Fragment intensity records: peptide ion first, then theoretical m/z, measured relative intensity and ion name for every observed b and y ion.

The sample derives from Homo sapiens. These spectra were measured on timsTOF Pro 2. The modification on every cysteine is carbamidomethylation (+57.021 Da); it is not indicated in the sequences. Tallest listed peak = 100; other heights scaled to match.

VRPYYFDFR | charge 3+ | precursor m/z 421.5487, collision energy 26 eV
256.177 = 48 "b2"
322.187 = 73 "y2"
437.214 = 78 "y3"
471.229 = 68 "b7 2+"
516.293 = 100 "b4"
582.285 = 65 "y8 2+"
584.283 = 33 "y4"
679.356 = 75 "b5"
747.346 = 69 "y5"

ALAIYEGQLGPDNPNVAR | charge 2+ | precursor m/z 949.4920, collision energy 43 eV
532.313 = 93 "b5"
661.356 = 59 "b6"
670.363 = 48 "y6"
718.377 = 65 "b7"
846.436 = 100 "b8"
882.443 = 95 "y8"
939.464 = 73 "y9"
959.520 = 62 "b9"
1016.541 = 72 "b10"
1052.548 = 79 "y10"
1237.628 = 51 "y12"
1366.671 = 56 "y13"

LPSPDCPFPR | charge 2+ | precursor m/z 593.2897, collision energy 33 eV
298.176 = 50 "b3"
419.240 = 24 "y3"
510.256 = 24 "b5"
516.293 = 64 "y4"
670.286 = 25 "b6"
676.324 = 53 "y5"
791.350 = 34 "y6"
888.403 = 100 "y7"
914.408 = 31 "b8"
975.435 = 50 "y8"
1072.488 = 64 "y9"